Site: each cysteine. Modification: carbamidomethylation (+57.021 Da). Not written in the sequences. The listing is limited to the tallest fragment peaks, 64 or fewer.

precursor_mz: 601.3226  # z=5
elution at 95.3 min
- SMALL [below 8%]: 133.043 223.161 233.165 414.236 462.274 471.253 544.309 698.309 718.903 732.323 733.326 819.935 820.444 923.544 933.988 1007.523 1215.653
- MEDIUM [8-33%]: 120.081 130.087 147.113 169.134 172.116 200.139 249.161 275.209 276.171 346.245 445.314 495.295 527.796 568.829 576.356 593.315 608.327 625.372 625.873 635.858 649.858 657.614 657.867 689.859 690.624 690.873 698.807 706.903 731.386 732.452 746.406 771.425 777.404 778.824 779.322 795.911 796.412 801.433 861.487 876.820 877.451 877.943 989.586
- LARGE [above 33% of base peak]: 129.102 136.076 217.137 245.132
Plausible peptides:
1. MLMPKQNRVSIYEYLFKEGVMVAKK - 90%
Modified residues: none
Precursor mass error: -6.3 ppm
Protein's organism: Trichoplusia ni
Annotated peaks: 136.076 imm Y | 129.102 y1-H2O | 217.137 a2 | 245.132 b2 | 120.081 imm F | 796.412 b13++ 13C | 568.829 y10++ | 795.911 b13++ | 861.487 y8 | 445.314 y4 | 346.245 y3 | 706.903 y12++ | 649.858 b11++ | 576.356 y5 | 625.873 y11++ 13C | 147.113 y1 | 200.139 AK internal | 732.452 y7 | 593.315 b10++ | 625.372 y11++ | 495.295 y9++ | 801.433 y20+++ | 275.209 y2 | 731.386 b12++ | 877.451 b14++ | 276.171 FK internal | 130.087 y1-NH3 | 771.425 y13++ | 989.586 y9 | 223.161 y4++ | 933.988 b15++ | 1007.523 b16++ | 414.236 KEGV internal

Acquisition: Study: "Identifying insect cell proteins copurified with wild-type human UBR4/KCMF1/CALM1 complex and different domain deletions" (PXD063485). The material is from Trichoplusia ni. Digestion enzyme: Asp-N. Mass spectrometer Orbitrap Exploris 480, fragmentation HCD.